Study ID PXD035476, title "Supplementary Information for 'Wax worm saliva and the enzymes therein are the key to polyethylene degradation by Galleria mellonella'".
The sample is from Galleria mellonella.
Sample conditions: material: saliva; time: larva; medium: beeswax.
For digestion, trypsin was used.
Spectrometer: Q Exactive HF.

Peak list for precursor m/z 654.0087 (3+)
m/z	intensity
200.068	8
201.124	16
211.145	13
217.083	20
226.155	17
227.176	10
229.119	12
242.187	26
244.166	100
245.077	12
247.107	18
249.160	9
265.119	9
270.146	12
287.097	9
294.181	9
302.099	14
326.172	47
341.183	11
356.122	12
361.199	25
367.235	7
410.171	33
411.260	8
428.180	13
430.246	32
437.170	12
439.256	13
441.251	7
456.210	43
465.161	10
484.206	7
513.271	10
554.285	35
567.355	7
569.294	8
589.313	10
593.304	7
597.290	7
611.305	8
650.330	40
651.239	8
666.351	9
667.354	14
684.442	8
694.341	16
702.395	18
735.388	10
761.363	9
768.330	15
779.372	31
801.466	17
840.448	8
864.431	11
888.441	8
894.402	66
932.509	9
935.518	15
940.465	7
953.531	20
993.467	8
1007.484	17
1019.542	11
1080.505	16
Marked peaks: {"y2": 244.166, "y3": 430.246, "y4": 593.304, "y5": 650.330, "y6": 779.372, "y7": 894.402, "y8": 1007.484, "b2": 242.187, "b5": 567.355, "b9": 953.531, "y2-H2O": 226.155, "y6-H2O": 761.363, "b9-H2O": 935.518, "internal DEG": 302.099, "internal PLD": 326.172, "internal PLDL": 439.256, "internal DEGY": 465.161, "internal PLDLD": 554.285, "internal PLDLDG": 611.305}
Putative IDs:
- LKPLDLDGTLDEGYWPK (near certain, 99%)
Modifications: none | Elemental formula: C91H138N20O28 | Precursor error: +2.7 ppm | Backbone bonds with an ion: 9 of 16 | Taxon: Galleria mellonella | Peptide ends: one end was not made by the enzyme